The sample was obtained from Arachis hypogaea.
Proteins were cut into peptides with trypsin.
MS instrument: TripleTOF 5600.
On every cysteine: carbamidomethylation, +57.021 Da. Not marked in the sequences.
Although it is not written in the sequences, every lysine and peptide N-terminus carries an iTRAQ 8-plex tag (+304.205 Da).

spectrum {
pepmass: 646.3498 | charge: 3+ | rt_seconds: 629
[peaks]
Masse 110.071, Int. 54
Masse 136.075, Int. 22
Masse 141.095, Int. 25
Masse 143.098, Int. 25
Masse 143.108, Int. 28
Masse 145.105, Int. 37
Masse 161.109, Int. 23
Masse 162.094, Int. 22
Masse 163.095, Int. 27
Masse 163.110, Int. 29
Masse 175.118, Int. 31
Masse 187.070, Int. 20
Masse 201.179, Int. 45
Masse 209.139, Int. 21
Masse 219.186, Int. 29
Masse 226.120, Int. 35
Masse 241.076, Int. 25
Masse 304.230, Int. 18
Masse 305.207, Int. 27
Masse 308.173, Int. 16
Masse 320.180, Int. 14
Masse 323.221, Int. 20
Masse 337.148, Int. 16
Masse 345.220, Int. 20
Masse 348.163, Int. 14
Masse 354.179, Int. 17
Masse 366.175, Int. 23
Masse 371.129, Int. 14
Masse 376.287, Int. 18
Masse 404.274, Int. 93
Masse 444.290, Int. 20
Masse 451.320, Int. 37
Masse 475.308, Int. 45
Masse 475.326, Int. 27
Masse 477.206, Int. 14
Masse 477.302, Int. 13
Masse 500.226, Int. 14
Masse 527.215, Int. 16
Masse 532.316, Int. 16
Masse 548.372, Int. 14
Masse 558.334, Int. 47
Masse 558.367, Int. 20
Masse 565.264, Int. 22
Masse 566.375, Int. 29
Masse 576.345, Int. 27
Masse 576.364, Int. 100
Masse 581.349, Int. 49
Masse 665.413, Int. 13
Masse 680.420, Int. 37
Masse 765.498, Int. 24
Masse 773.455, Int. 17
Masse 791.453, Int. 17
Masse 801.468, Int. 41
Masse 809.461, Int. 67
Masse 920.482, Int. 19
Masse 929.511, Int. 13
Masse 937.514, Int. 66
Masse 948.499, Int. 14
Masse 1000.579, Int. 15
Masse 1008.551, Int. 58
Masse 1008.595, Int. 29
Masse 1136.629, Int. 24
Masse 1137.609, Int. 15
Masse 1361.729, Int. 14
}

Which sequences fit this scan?
VATPQQAQEVHVAVR
Certainty: 0.99

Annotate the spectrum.
110.071 [imm(H)] | 175.118 [y1] | 226.120 [int PQ] | 305.207 [cleaved tag] | 308.173 [int HVA] | 345.220 [y3] | 348.163 [int EVH-H2O] | 354.179 [int PQQ] | 366.175 [int EVH] | 376.287 [a1] | 404.274 [b1] | 444.290 [y4] | 475.326 [b2] | 548.372 [a3] | 558.367 [b3-H2O] | 576.364 [b3] | 581.349 [y5] | 680.420 [y6] | 791.453 [y7-H2O] | 801.468 [b5] | 809.461 [y7] | 920.482 [y8-NH3] | 929.511 [b6] | 937.514 [y8] | 1000.579 [b7] | 1008.551 [y9] | 1136.629 [y10] | 1361.729 [y12]

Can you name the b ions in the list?
b1, b2, b3, b5, b6 and b7.